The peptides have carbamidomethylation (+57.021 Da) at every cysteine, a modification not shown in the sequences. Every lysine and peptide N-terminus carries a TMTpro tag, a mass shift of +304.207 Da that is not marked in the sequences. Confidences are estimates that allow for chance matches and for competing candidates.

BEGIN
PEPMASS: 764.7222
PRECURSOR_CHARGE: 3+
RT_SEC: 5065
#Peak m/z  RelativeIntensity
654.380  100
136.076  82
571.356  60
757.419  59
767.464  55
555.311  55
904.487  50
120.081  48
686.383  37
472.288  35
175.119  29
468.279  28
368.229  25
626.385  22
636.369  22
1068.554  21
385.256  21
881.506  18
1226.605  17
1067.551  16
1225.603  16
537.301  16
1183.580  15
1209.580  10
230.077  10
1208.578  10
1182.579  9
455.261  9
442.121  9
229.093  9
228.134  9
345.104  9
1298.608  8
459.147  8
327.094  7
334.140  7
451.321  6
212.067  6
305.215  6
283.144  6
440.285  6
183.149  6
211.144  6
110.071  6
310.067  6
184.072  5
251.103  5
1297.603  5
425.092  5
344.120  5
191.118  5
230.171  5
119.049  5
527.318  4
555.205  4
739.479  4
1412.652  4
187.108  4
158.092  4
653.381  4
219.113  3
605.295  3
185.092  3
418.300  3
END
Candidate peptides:
* YSVLNNDDYFADVSPLR, probability 0.99
PTMs: only the fixed ones | Elemental formula: C97[13C]7H155N23[15N]2O33 | Calculated mass: 2291.1395 Da | Bond coverage: 15 of 16 | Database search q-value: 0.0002 | From protein: Lysine-rich nucleolar protein 1 (KNOP1, Q1ED39) | Species: Homo sapiens | Stretches of unproven order: P15-L16
Annotation: {"175.119": "y1", "385.256": "y3", "472.288": "y4", "571.356": "y5", "686.383": "y6", "757.419": "y7", "904.487": "y8", "1067.551": "y9", "1182.579": "y10", "1297.603": "y11", "468.279": "b1", "555.311": "b2", "654.380": "b3", "767.464": "b4", "881.506": "b5", "1225.603": "b8", "158.092": "y1-NH3", "368.229": "y3-NH3", "455.261": "y4-NH3", "228.134": "y4-NH3++", "537.301": "b2-H2O", "636.369": "b3-H2O", "1208.578": "b8-NH3", "440.285": "a1", "527.318": "a2", "626.385": "a3", "183.149": "int. PL-CO", "185.092": "int. SP", "187.108": "int. SV", "191.118": "int. FA-CO", "211.144": "int. PL", "219.113": "int. FA", "229.093": "int. NN", "230.077": "int. ND", "334.140": "int. FAD", "344.120": "int. NND", "345.104": "int. NDD", "459.147": "int. NNDD", "120.081": "Imm-F", "136.076": "Imm-Y", "305.215": "tag ion", "1068.554": "y9 iso1", "1209.580": "b8-NH3 iso1", "1226.605": "b8 iso1"}

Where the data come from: Organism(s): Homo sapiens. Protease: trypsin. Fragmentation technique: HCD.